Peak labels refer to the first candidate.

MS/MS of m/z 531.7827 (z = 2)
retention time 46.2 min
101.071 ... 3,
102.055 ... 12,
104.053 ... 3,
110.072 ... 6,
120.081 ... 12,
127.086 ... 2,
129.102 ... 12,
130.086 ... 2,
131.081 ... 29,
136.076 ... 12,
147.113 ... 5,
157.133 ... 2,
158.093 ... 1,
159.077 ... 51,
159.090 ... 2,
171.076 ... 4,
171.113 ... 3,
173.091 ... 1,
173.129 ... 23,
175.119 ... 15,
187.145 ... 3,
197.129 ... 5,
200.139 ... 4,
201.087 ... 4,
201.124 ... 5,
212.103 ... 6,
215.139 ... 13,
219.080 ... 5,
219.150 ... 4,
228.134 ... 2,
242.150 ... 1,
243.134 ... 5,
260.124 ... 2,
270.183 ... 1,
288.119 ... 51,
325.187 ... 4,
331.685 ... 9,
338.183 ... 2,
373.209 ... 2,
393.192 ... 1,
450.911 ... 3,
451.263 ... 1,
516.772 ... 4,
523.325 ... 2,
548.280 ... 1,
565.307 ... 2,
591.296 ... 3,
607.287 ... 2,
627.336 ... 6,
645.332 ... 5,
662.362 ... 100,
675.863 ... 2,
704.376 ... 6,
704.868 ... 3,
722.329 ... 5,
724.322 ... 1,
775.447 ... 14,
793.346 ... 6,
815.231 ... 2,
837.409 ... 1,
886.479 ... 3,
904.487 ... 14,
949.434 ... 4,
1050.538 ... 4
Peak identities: {"175.119": "y1", "338.183": "y2", "451.263": "y3", "565.307": "y4", "662.362": "y5", "331.685": "y5^2", "775.447": "y6", "904.487": "y7", "159.077": "b2", "288.119": "b3", "158.093": "y1-NH3", "548.280": "y4-NH3", "645.332": "y5-NH3", "886.479": "y7-H2O", "131.081": "a2", "260.124": "a3", "173.091": "internal-AE-CO", "200.139": "internal-NL-CO", "201.087": "internal-AE", "212.103": "internal-PN", "215.139": "internal-EI-CO", "228.134": "internal-NL", "243.134": "internal-EI", "325.187": "internal-IPN", "102.055": "immonium E", "136.076": "immonium Y"}
Possible sequences:
- SAEIPNLYR: 0.99
Calculated mass: 1061.5506 Da
Precursor error: +0.3 ppm
Matched intensity: 69%
Cleavages seen: 7 of 8
Species: Escherichia coli
Measured neutral mass: 1061.551 Da
Cleavage: one end was not made by the enzyme

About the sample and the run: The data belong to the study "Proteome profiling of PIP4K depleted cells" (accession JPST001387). The origin of the sample is Homo sapiens. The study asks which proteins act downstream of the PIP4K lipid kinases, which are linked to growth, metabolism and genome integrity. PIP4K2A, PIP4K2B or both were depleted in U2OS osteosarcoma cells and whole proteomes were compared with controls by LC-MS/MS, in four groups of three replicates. enzyme=trypsin. The measurements were made on Q Exactive.